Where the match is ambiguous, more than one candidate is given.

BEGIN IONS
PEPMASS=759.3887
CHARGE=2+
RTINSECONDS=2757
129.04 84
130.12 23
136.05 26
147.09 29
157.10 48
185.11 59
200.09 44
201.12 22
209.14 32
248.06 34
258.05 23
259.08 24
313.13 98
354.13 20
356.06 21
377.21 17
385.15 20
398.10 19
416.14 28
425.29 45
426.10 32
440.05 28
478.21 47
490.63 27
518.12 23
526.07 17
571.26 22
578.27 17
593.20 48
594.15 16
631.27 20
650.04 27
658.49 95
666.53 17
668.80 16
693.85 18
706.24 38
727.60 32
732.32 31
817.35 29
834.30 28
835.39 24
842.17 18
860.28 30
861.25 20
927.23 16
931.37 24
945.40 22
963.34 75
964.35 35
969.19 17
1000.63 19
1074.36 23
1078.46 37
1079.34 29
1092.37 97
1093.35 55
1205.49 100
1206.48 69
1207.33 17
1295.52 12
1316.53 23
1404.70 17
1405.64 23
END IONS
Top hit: IAQLEEQLDTETK, probability 0.99
Formula: C64H108N16O26 | Precursor error: +0.5 ppm | Matched intensity: 53% | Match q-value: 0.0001 | Measured neutral mass: 1516.763 Da | Stretches of unproven order: none
Fragment matches: 147.09 = y1, 248.06 = y2, 377.21 = y3, 478.21 = y4, 593.20 = y5, 706.24 = y6, 354.13 = y6^2, 834.30 = y7, 963.34 = y8, 1092.37 = y9, 1205.49 = y10, 1404.70 = y12, 185.11 = b2, 313.13 = b3, 129.04 = y1-18, 817.35 = y7-17, 945.40 = y8-18, 1074.36 = y9-18, 1316.53 = y11-17, 693.85 = y12-18^2, 157.10 = a2, 398.10 = a4, 594.15 = y5+i, 964.35 = y8+i, 1093.35 = y9+i, 1206.48 = y10+i

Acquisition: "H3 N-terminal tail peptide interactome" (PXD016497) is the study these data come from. The sample material stems from Xenopus laevis. Recorded for this sample: material: egg extract; extract: biotinylated H3.3 N-terminal tail peptide pull-down, streptavidin beads. The sample was digested using trypsin. Instrument: Orbitrap Fusion; fragmentation: HCD. The fragment scans are low resolution (about ±0.5 m/z).